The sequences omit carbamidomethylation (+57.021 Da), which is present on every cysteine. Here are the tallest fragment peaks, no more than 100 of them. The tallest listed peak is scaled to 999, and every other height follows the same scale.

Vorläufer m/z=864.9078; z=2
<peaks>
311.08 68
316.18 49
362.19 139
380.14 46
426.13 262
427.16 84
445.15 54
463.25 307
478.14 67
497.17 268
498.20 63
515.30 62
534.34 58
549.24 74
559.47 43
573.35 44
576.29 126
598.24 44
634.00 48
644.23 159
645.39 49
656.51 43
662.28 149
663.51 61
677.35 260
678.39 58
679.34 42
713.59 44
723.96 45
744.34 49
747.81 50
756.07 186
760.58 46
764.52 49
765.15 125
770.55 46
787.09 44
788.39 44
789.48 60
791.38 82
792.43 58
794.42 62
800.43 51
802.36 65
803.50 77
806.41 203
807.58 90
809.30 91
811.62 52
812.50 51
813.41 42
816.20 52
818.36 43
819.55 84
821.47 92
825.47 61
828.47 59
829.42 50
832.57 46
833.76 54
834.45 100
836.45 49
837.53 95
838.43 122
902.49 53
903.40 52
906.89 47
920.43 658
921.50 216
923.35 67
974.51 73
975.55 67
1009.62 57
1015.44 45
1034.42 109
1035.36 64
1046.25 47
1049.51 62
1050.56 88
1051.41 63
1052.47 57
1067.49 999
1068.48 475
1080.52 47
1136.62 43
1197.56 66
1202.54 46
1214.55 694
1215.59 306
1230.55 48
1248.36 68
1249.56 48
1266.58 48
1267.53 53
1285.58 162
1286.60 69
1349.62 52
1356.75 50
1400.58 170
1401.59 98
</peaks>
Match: EAQDAFFNETLTSQK
ID confidence: 99%
PTMs: none
Chemical formula: C75H113N19O28
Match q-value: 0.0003
From protein: RNA helicase (TCDM_00573, V5BSE1)
Taxon: Trypanosoma cruzi
Precursor neutral mass: 1727.801 Da
Residues the ladder does not order: E1-A2, S13-K15
Peaks accounted for: b3-H2O = 311.08; y3 = 362.19; b4-H2O = 426.13; y4-H2O = 445.15; y4 = 463.25; b5-H2O = 497.17; b5 = 515.30; y5 = 576.29; b6-H2O = 644.23; b6-H2O isotope = 645.39; b6 = 662.28; y6 = 677.35; y6 isotope = 678.39; y13-H2O^2+ = 756.07; y13^2+ = 765.15; y7-H2O = 788.39; b7-H2O or y14-H2O^2+ = 791.38; y7 = 806.41; y7 isotope = 807.58; b7 = 809.30; y8-H2O = 902.49; y8 = 920.43; y8 isotope = 921.50; b8 = 923.35; b9-H2O = 1034.42; y9-H2O = 1049.51; y9-NH3 = 1050.56; y9-NH3 isotope = 1051.41; y9 = 1067.49; y9 isotope = 1068.48; y10-NH3 = 1197.56; y10 = 1214.55; y10 isotope = 1215.59; b11 = 1266.58; y11-H2O = 1267.53; y11 = 1285.58; y11 isotope = 1286.60; b12-H2O = 1349.62; y12 = 1400.58; y12 isotope = 1401.59

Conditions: Species: Trypanosoma cruzi Dm28c. The sample: strain: Dm28c; treatment: pull-down bait TcSub2. The protein sample was treated with trypsin for digestion. The instrument in this experiment was LTQ Orbitrap XL ETD. Fragments were measured at unit resolution, so match them within 0.5 m/z.